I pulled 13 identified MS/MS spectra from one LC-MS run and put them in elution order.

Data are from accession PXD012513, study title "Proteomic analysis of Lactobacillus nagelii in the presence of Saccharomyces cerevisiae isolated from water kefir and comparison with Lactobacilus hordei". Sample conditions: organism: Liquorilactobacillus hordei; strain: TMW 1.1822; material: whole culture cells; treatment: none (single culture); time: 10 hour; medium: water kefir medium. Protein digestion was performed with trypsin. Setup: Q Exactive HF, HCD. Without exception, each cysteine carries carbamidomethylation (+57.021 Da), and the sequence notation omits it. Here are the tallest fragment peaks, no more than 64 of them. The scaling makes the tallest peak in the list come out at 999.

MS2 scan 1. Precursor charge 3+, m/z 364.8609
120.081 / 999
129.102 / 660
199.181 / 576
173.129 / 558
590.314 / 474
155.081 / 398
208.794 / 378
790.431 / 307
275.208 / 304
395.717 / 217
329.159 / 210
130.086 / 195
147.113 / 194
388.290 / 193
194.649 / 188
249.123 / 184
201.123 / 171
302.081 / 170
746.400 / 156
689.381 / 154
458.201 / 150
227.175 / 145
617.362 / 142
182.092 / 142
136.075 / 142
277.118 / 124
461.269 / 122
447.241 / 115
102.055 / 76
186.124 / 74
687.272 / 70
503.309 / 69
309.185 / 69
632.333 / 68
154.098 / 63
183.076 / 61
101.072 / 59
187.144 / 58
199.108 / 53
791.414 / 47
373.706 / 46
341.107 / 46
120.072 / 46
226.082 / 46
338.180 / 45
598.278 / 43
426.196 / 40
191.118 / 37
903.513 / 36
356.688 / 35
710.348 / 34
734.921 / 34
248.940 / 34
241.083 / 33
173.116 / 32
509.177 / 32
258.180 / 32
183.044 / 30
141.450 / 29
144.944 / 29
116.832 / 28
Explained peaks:
147.11 → y1 +K
275.21 → y2 +K
388.29 → y3 +I
194.65 → y3++
617.36 → y5 +ND
309.19 → y5++
746.40 → y6 +E
373.71 → y6++
447.24 → y7++ +F
129.10 → y1-H2O
130.09 → y1-NH3
258.18 → y2-NH3
182.09 → b2-H2O
183.08 → b2-NH3
329.16 → b3-H2O
458.20 → b4-H2O
687.27 → b6-H2O
101.07 → a1
102.06 → E immonium
120.08 → F immonium
What it could be:
#1 QAFENDIKK | near certain, 99%

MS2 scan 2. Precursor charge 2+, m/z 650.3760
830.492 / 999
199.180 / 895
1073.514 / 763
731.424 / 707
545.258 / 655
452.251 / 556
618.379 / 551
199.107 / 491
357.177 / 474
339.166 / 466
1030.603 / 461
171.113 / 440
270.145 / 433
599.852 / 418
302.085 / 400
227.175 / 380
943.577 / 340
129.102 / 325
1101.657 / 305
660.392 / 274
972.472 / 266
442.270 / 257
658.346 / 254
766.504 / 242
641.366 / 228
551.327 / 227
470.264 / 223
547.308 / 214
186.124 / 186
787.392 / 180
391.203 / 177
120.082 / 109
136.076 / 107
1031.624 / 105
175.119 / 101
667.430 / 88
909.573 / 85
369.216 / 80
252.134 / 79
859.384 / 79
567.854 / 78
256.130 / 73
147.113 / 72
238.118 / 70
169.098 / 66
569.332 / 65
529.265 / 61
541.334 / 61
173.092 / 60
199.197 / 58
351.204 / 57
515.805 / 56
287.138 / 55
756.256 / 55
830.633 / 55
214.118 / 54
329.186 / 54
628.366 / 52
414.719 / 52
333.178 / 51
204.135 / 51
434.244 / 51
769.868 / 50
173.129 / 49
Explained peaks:
147.11 → y1 +K
391.20 → y3 +PM[Oxidation]
547.31 → y4 +R
660.39 → y5 +I
731.42 → y6 +A
830.49 → y7 +V
943.58 → y8 +I
1030.60 → y9 +S
515.81 → y9++
1101.66 → y10 +A
551.33 → y10++
599.85 → y11++ +P
199.11 → b2 +TP
270.15 → b3 +A
357.18 → b4 +S
470.26 → b5 +I
569.33 → b6 +V
129.10 → y1-H2O
667.43 → y6-CH4SO
567.85 → y11-CH4SO++
252.13 → b3-H2O
339.17 → b4-H2O
452.25 → b5-H2O
171.11 → a2
442.27 → a5
541.33 → a6
618.38 → p-CH4SO++
641.37 → p-H2O++
169.10 → int PA
238.12 → int PAS-H2O
256.13 → int PAS
369.22 → int PASI
What it could be:
#1 TPASIVAIRPM[Oxidation]K | near certain, 99%

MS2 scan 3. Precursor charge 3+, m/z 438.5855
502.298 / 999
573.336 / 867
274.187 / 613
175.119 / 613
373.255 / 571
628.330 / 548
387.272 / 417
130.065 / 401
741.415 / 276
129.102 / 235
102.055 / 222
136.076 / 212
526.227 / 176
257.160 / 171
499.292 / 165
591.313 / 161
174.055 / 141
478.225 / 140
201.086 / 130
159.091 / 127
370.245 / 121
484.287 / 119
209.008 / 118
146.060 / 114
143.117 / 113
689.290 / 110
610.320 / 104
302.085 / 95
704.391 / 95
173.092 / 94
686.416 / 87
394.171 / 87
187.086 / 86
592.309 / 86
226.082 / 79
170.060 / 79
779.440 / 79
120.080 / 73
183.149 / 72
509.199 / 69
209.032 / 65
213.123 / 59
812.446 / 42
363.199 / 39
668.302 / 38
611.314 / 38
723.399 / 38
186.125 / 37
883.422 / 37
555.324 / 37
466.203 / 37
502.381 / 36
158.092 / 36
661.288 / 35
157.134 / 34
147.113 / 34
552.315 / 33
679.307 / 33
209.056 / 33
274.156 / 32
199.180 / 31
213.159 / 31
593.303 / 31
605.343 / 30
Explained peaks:
175.12 → y1 +R
274.19 → y2 +V
373.26 → y3 +V
502.30 → y4 +E
573.34 → y5 +A
686.42 → y6 +L
257.16 → b2 +KQ
370.25 → b3 +I
499.29 → b4 +E
628.33 → b5 +E
741.42 → b6 +L
812.45 → b7 +A
158.09 → y1-NH3
484.29 → y4-H2O
555.32 → y5-H2O
120.08 → b2-H2O++
610.32 → b5-H2O
723.40 → b6-H2O
173.09 → int AE-CO
201.09 → int AE
102.06 → E immonium
What it could be:
#1 KQIEELAEVVR | near certain, 99%

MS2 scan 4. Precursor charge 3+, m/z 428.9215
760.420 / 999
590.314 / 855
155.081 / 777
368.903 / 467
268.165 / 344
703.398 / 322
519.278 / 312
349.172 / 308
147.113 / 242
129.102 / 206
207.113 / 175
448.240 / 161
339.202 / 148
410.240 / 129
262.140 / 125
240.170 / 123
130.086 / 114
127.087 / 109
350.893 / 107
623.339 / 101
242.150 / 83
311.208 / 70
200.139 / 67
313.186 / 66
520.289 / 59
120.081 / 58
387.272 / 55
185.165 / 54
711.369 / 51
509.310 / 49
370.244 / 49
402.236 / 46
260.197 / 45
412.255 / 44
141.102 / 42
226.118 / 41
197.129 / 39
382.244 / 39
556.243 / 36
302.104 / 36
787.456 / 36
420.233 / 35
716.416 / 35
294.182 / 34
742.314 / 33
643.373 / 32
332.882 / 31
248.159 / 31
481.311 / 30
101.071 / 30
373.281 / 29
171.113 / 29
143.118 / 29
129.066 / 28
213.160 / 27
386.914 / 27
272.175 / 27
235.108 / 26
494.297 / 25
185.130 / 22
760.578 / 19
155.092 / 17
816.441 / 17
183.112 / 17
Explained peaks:
147.11 → y1 +K
260.20 → y2 +L
373.28 → y3 +I
716.42 → y6 +DDI
787.46 → y7 +A
200.14 → b2 +KA
370.24 → b4 +GL
129.10 → y1-H2O
130.09 → y1-NH3
183.11 → b2-NH3
120.08 → b3-H2O++
101.07 → Q immonium
What it could be:
#1 KAGLQADDIILK | very likely, 90%

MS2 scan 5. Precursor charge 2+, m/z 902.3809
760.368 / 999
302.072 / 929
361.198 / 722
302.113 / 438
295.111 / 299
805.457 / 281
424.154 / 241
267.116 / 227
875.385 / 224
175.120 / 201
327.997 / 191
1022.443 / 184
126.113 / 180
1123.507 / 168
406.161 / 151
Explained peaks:
760.37 → y6
875.39 → y7 +D
1123.51 → y9 +TF
295.11 → b2 +M[Oxidation]F
424.15 → b3 +E
267.12 → a2
406.16 → int FEE
What it could be:
#1 M[Oxidation]FEEQTFDPQMQEK | very likely, 90%

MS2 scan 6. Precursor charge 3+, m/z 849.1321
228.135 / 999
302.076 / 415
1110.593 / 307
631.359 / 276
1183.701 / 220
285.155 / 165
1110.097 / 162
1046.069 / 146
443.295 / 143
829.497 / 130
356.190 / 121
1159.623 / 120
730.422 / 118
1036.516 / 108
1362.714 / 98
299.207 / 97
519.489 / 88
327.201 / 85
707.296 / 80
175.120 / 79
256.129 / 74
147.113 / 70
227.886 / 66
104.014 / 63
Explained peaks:
147.11 → y1 +K
443.30 → y4 +PAK
631.36 → y6 +GM
730.42 → y7 +V
829.50 → y8 +V
1183.70 → y12
1046.07 → y21++
1110.10 → y23++ +GA
1159.62 → y24++ +V
228.14 → b3 +GAV
327.20 → b4 +V
1362.71 → b15
299.21 → a4
256.13 → int PGT
285.16 → int VGAG
1110.59 → y23++ isotope
What it could be:
#1 GAVVGAGAVVTHDVEPGTVVVGMPAKK | very likely, 90%

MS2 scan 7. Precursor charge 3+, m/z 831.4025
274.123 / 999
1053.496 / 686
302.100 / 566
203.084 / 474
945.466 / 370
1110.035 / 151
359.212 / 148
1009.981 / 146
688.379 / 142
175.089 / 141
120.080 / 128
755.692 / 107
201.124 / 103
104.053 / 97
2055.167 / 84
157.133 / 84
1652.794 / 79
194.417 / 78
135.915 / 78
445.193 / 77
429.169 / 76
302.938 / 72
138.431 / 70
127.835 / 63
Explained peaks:
688.38 → y6
945.47 → y17++
1009.98 → y18++ +E
1053.50 → y19++ +S
1110.04 → y20++ +L
203.08 → b2 +MA
274.12 → b3 +A
175.09 → a2
201.12 → int LS
104.05 → M immonium
What it could be:
#1 MAALSEGEGCLSVDREVPGYVPR | very likely, 90%

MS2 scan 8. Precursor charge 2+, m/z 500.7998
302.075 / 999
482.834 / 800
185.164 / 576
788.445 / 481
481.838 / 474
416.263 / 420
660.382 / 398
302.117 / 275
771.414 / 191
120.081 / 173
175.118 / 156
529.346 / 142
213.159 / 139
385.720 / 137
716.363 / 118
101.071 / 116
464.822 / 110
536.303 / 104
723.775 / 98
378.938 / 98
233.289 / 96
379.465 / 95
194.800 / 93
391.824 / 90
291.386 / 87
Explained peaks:
175.12 → y1 +R
416.26 → y4 +GLA
529.35 → y5 +L
660.38 → y6 +M
788.45 → y7 +Q
213.16 → b2 +VL
771.41 → y7-NH3
185.16 → a2
101.07 → Q immonium
What it could be:
#1 VLQMLGLAR | near certain, 99%

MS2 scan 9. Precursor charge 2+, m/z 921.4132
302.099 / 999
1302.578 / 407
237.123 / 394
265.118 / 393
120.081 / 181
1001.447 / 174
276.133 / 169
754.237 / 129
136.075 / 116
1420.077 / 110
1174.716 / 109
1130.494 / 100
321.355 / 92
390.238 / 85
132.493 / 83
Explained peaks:
390.24 → y4
1001.45 → y9
1130.49 → y10 +E
1302.58 → y12 +TA
265.12 → b2 +TY
237.12 → a2
276.13 → int FQ
302.10 → int EGD
120.08 → F immonium
136.08 → Y immonium
What it could be:
#1 TYFQTAEGDYFEATAK | very likely, 90%

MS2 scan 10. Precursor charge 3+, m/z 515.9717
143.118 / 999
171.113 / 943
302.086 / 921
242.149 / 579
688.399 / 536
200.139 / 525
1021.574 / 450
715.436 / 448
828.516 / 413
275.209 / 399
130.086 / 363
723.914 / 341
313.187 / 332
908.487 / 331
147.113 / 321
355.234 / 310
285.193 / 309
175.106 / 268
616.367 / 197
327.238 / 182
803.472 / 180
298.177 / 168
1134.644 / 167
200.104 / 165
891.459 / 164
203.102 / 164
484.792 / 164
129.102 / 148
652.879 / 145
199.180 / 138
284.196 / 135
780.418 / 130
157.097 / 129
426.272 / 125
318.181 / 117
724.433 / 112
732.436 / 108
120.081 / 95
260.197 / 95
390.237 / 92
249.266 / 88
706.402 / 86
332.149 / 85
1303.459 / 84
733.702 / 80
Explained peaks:
147.11 → y1 +K
275.21 → y2 +K
390.24 → y3 +D
780.42 → y6 +NYL
908.49 → y7 +Q
1021.57 → y8 +L
1134.64 → y9 +I
652.88 → y11++ +GL
688.40 → y12++ +A
723.91 → y13++ +A
171.11 → b2 +VA
242.15 → b3 +A
129.10 → y1-H2O
130.09 → y1-NH3
891.46 → y7-NH3
143.12 → a2
200.10 → int AAG
284.20 → int GLI
313.19 → int AAGL
355.23 → int ILQ
What it could be:
#1 VAAGLILQNYLDKK | near certain, 99%

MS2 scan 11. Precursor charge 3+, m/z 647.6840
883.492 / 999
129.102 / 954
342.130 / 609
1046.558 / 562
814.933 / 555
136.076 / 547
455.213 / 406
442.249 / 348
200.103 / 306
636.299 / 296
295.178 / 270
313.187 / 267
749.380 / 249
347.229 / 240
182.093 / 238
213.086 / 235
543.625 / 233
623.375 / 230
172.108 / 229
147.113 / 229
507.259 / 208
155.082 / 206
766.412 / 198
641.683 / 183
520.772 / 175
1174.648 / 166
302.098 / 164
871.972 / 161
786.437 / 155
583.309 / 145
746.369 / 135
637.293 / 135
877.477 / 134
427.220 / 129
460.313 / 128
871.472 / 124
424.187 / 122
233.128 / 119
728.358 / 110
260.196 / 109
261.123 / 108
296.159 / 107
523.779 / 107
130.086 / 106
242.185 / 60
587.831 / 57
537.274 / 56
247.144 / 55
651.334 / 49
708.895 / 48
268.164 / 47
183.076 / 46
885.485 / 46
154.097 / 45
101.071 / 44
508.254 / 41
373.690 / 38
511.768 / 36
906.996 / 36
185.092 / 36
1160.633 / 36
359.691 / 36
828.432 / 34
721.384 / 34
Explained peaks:
147.11 → y1 +K
260.20 → y2 +L
347.23 → y3 +S
460.31 → y4 +I
623.38 → y5 +Y
786.44 → y6 +Y
883.49 → y7 +P
442.25 → y7++
1046.56 → y8 +Y
523.78 → y8++
1174.65 → y9 +K
587.83 → y9++
708.90 → y11++ +EI
766.41 → y12++ +D
814.93 → y13++ +P
543.63 → y13+++
871.47 → y14++ +L
907.00 → y15++ +A
200.10 → b2 +QA
313.19 → b3 +L
129.10 → y1-H2O
130.09 → y1-NH3
242.19 → y2-H2O
182.09 → b2-H2O
183.08 → b2-NH3
295.18 → b3-H2O
296.16 → b3-NH3
507.26 → b5-H2O
636.30 → b6-H2O
749.38 → b7-H2O
877.48 → b8-H2O
520.77 → b9-H2O++
101.07 → a1
172.11 → a2
641.68 → p-H2O+++
185.09 → int PD-CO
213.09 → int PD
233.13 → int YP-CO
261.12 → int YP
342.13 → int PDE
424.19 → int YPY
455.21 → int LPDE
537.27 → int PYYI
583.31 → int PDEIK
746.37 → int PDEIKY
136.08 → Y immonium
871.97 → y14++ isotope
What it could be:
#1 QALPDEIKYPYYISLK | near certain, 99%

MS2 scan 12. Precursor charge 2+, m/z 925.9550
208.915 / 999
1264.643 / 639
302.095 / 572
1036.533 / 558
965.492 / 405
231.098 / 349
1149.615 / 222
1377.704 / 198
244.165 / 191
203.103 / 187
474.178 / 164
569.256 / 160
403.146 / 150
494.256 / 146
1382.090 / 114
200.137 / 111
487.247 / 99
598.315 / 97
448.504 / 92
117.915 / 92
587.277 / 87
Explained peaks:
244.17 → y2 +PK
494.26 → y4 +SY
965.49 → y9
1036.53 → y10 +A
1149.62 → y11 +L
1264.64 → y12 +D
231.10 → b2 +TE
403.15 → b4 +GD
474.18 → b5 +A
569.26 → b6-H2O
203.10 → a2
What it could be:
#1 TEGDALDLADATALSYPK | near certain, 99%

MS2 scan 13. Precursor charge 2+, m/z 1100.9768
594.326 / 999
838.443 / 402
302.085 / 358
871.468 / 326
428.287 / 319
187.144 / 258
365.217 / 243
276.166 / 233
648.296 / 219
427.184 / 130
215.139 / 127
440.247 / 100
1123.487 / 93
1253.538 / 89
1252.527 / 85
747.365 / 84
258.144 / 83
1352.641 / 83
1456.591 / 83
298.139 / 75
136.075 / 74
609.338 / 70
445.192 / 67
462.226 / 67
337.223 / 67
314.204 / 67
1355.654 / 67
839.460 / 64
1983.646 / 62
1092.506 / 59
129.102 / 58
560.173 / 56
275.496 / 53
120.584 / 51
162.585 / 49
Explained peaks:
276.17 → y2 +TR
462.23 → y4 +AD
648.30 → y6 +GE
747.37 → y7 +V
1123.49 → y10 +FND
1252.53 → y11 +E
445.19 → b4
298.14 → b3-H2O
427.18 → b4-H2O
1253.54 → y11 isotope
What it could be:
#1 DVTEWNGFEFNDVGEADTR | very likely, 90%